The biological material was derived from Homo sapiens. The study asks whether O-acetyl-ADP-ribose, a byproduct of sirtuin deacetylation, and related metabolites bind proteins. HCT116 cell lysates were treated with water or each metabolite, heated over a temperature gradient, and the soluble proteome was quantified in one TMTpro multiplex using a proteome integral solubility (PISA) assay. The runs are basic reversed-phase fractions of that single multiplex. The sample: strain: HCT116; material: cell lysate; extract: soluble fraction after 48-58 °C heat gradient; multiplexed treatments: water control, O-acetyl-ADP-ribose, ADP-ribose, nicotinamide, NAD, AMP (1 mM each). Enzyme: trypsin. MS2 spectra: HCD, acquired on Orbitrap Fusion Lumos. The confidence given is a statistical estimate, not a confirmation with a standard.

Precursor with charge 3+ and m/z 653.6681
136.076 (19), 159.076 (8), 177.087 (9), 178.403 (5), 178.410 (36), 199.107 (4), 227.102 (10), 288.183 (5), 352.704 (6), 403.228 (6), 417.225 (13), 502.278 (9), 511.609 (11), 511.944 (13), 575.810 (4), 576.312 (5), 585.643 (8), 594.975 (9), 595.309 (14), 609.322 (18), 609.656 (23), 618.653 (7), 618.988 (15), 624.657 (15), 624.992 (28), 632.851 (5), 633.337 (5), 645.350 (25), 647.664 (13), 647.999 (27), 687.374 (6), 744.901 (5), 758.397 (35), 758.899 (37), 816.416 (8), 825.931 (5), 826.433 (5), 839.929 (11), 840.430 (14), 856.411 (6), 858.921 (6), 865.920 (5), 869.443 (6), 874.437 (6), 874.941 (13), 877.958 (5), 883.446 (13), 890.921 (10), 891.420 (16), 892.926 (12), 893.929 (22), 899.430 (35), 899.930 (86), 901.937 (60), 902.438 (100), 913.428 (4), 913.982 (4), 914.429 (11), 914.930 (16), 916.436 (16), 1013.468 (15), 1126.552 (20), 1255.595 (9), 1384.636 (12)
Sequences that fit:
1. (tmtpro)-NREELGFRPEYSAS | confident
PTMs: a TMTpro tag on the N-terminus
Molecular formula: C79[13C]7H132N22[15N]2O28
Monoisotopic mass: 1957.9818 Da
Backbone bonds with an ion: 7 of 13
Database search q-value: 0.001
Protein's organism: Homo sapiens
Neutral mass: 1957.982 Da
Termini: one end was not made by the enzyme
Order taken from the database: N1-R2, R8-S12, A13-S14
Identified fragments:
* 177.087 = y2
* 1013.468 = y9
* 1126.552 = y10
* 1255.595 = y11
* 1384.636 = y12
* 288.183 = b2++
* 352.704 = b3++
* 417.225 = b4++
* 502.278 = b6++
* 575.810 = b7++
* 159.076 = y2-H2O
* 687.374 = b3-NH3
* 816.416 = b4-NH3
* 645.350 = b8-NH3++
* 758.397 = b10-NH3++
* 839.929 = b11-NH3++
* 883.446 = b12-NH3++
* 647.664 = precursor-H2O+++
* 647.999 = precursor-NH3+++
* 136.076 = immonium Y
* 576.312 = b7++ M+1
* 758.899 = b10-NH3++ M+1
* 840.430 = b11-NH3++ M+1